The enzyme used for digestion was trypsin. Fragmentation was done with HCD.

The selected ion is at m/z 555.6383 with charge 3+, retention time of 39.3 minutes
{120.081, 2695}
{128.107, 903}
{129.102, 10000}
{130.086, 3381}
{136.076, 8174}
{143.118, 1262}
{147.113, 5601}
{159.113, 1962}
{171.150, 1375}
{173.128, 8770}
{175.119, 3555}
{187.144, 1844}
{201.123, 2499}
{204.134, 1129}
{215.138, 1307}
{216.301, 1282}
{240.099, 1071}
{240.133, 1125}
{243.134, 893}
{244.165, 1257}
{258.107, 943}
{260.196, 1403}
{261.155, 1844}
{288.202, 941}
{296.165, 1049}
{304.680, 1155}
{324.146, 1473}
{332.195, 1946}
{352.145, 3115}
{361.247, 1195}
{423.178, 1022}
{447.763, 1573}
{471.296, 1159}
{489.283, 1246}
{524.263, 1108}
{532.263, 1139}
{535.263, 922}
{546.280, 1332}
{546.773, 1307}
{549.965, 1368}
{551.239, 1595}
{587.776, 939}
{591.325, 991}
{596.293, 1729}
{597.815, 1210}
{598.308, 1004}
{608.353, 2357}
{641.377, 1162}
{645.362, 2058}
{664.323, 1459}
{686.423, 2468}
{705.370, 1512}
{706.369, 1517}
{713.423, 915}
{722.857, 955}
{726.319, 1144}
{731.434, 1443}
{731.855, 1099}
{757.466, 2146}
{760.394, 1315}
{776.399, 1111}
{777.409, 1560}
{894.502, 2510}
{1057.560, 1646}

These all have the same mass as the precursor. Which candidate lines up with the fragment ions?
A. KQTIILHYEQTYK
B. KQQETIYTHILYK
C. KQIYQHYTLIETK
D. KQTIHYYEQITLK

D
Matched b and y ion counts: 3 for A, 1 for B, 1 for C and 12 for D.

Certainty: almost certain, 99%
Peaks accounted for: y1 = 147.113; y2 = 260.196; y3 = 361.247; y6 = 731.434; y7 = 894.502; y8 = 1057.560; y9(2+) = 597.815; b4 = 471.296; b5 = 608.353; b5(2+) = 304.680; b8(2+) = 532.263; b9(2+) = 596.293; y1-18 = 129.102; y1-17 = 130.086; y6-18 = 713.423; y12-17(2+) = 760.394; b2-17 = 240.133; b2-18(2+) = 120.081; b5-17 = 591.325; b5-17(2+) = 296.165; b9-17(2+) = 587.776; precursor-17(3+) = 549.965; immonium Y = 136.076